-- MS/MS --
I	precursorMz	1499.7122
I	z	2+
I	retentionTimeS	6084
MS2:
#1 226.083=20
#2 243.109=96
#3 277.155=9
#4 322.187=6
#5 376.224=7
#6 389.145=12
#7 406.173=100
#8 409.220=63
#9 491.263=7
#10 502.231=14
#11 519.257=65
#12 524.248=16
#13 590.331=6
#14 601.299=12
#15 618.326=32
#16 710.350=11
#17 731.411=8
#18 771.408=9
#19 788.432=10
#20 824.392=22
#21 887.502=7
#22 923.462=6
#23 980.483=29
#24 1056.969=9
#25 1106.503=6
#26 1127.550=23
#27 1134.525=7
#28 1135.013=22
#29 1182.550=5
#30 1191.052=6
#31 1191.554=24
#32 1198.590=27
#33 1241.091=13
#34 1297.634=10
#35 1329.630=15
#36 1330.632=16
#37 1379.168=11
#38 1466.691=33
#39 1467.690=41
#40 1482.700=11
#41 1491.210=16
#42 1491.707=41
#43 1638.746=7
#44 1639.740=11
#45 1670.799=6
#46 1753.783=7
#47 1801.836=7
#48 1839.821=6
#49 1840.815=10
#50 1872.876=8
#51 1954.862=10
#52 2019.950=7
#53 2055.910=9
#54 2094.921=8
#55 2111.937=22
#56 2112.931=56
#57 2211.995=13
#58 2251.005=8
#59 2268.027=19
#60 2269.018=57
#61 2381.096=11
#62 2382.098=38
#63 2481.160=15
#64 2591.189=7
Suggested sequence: NQYLVLGVGTNSNGDHMAFGVNSVDSFR
Conf.: 75%
Interpreted peaks:
y2: 322.187
y3: 409.220
y4: 524.248
y6: 710.350
y7: 824.392
y8: 923.462
y9: 980.483
y10: 1127.550
y11: 1198.590
y12: 1329.630
y13: 1466.691
y15: 1638.746
y17: 1839.821
y20: 2111.937
y22: 2268.027
y23: 2381.096
y23++: 1191.052
b2: 243.109
b3: 406.173
b4: 519.257
b5: 618.326
b6: 731.411
b7: 788.432
b8: 887.502
y22-NH3: 2251.005
y23-NH3++: 1182.550
b2-NH3: 226.083
b3-NH3: 389.145
b4-NH3: 502.231
b5-NH3: 601.299
b7-NH3: 771.408
a4: 491.263
a5: 590.331
parent-NH3++: 1491.210
int(YL): 277.155
int(YLV): 376.224
y12 iso1: 1330.632
y13 iso1: 1467.690
parent-NH3++ iso1: 1491.707
y15 iso1: 1639.740
y17 iso1: 1840.815

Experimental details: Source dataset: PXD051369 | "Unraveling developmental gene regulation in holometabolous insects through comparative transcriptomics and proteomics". In terms of species, the sample is from Bombyx mori. Experimental condition: material: whole animal; time: pupa, day 3 post-pupation; stage: pupa. The peptides result from digestion with trypsin. MS instrument: Orbitrap Exploris 480 | fragmentation: HCD.